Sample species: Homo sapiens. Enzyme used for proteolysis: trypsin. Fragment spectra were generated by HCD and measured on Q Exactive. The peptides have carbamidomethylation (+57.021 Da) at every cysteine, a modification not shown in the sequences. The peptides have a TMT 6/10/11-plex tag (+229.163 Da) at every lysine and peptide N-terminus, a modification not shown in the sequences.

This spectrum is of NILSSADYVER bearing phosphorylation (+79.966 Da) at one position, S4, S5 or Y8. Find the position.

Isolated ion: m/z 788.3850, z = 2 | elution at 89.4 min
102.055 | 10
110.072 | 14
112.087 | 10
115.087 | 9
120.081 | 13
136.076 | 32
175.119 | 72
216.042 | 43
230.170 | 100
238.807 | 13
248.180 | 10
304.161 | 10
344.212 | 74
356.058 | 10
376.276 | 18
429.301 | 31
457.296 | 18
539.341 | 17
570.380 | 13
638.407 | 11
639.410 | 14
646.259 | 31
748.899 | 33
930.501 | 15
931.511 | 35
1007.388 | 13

NILSSADY[Phospho]VER, with Y8 as the site. For y4 at 646.259 and b7 at 930.501, Y8 gives a match and placement on S5 gives none. With the modification on Y8 there is a fit to y4 at 646.259 and b7 at 930.501; with it on S4 there is not.

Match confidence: 0.99
Peaks accounted for: imm E = 102.055, imm R-NH3 = 112.087, imm Y = 136.076, y1 = 175.119, imm Y(ph) = 216.042, tag ion = 230.170, y2 = 304.161, b1 = 344.212, a2 = 429.301, b2 = 457.296, b3 = 570.380, y4 = 646.259, b7 = 930.501